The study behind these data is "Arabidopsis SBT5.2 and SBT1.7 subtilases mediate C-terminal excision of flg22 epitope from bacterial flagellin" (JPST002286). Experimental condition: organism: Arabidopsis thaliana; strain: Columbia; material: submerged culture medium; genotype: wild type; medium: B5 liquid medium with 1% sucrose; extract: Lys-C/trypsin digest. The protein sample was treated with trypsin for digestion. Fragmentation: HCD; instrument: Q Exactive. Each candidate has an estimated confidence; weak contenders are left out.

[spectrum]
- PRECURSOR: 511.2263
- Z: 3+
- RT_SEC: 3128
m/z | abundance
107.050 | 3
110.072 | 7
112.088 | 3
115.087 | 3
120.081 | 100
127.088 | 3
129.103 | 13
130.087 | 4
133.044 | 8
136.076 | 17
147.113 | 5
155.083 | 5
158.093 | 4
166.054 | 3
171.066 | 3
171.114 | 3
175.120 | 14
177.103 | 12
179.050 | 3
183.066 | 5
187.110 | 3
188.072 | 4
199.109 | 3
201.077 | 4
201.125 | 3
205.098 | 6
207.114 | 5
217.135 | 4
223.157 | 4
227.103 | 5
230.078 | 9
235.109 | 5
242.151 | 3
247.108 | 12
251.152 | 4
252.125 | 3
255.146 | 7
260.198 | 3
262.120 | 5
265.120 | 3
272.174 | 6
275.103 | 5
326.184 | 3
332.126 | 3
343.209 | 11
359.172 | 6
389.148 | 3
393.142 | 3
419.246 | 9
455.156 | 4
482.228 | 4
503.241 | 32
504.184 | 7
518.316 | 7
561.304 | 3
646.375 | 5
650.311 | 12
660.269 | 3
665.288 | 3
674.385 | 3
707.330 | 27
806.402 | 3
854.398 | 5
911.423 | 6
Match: EYGGDVGFGFC(cam)APR
Certainty: confident, 99%
Modified residues: carbamidomethylation on C11; Molecular formula: C68H94N18O21S; Calculated mass: 1530.6562 Da; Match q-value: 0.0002; Neutral mass: 1530.657 Da
Peaks accounted for: 120.081: imm F, 503.241: y4, 707.330: y6, 136.076: imm Y, 175.120: y1, 650.311: y5, 177.103: int. GF-CO, 343.209: y3, 230.078: int. GGD, 133.044: imm C(cam), 255.146: y2-NH3, 911.423: y8, 272.174: y2, 205.098: int. GF, 275.103: b2-H2O, 854.398: y7, 262.120: int. GFG, 158.093: y1-NH3, 332.126: b3-H2O, 660.269: b7-H2O, 252.125: y4++, 393.142: int. YGGD, 112.088: imm R-NH3, 265.120: a2, 389.148: b4-H2O, 326.184: y3-NH3